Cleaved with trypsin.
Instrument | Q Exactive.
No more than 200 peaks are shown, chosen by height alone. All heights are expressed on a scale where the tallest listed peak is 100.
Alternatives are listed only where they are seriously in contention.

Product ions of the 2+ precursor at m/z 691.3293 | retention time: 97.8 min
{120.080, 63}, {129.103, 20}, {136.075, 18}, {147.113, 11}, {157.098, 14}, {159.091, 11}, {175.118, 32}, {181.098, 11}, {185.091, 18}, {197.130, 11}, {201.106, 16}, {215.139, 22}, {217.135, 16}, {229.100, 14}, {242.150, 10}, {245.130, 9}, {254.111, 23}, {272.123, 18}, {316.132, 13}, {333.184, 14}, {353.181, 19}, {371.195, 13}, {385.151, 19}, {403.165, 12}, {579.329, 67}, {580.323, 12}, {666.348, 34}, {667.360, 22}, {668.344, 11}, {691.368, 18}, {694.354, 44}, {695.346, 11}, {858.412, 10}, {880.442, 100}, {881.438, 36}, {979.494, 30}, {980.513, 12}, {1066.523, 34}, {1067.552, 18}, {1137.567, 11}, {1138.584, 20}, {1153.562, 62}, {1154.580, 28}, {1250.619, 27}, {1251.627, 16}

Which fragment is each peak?
y1 +R 175.118
y3 +AS 333.184
y5 +FV 579.329
y6 +D 694.354
y7 +W 880.442
y8 +V 979.494
y9 +S 1066.523
y10 +S 1153.562
y11 +P 1250.619
b2 +MP 229.100
b3 +S 316.132
b4 +S 403.165
b4-18 385.151
a2 201.106
internal-PS-28 157.098
internal-PS 185.091
internal-PSS-18 254.111
internal-PSS 272.123
imm. F 120.080
imm. W 159.091
y7+i 881.438
y11+i 1251.627

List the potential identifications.
MPSSVWDFVASR (0.99)

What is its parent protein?
Multifunctional protein CAD (Cad, A0A8I5ZMM2), residues 2207 to 2218.